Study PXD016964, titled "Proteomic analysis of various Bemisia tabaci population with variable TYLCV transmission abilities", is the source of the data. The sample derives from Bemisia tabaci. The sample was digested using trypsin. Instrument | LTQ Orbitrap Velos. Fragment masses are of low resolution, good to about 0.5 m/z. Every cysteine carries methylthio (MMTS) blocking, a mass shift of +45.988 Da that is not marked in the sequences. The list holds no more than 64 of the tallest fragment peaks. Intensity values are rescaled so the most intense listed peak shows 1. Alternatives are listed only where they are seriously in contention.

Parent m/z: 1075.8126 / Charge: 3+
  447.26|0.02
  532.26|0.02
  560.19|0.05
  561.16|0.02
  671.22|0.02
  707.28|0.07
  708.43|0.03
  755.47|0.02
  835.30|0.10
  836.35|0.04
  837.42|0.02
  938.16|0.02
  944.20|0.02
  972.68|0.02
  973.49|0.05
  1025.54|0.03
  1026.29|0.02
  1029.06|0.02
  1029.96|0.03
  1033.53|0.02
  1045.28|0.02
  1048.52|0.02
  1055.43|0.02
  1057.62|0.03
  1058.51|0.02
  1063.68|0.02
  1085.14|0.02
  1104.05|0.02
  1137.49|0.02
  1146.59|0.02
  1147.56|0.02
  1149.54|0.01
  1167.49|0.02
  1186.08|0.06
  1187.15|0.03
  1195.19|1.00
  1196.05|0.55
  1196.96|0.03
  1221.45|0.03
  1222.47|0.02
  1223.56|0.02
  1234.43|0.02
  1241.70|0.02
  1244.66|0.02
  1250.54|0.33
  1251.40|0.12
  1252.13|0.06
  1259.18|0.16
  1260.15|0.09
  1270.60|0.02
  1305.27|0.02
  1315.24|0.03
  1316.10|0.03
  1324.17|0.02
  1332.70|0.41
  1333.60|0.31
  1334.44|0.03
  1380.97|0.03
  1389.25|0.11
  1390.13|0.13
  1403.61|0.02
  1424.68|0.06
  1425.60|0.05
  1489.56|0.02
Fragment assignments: 1390.13 y24²⁺ | 835.30 b7 | 707.28 b6 | 560.19 b5 | 836.35 b7 iso1 | 708.43 b6 iso1 | 447.26 b4 | 755.47 y6 | 1104.05 y19²⁺ | 561.16 b5 iso1
Suggested sequence: CPEALFQPSFLGM(+15.99)EACGIHETTYNSIMK
Conf.: favoured, 80%
Also possible: CPEALFQPSFLGMEACGIHETTYNSIM(+15.99)K [outside chance, 10%]
Same sequence; the site is what is uncertain.
Protein: Beta-actin (BEMITA_LOCUS268, A0A7S5HG35)
Species: Bemisia tabaci
Neutral mass: 3224.416 Da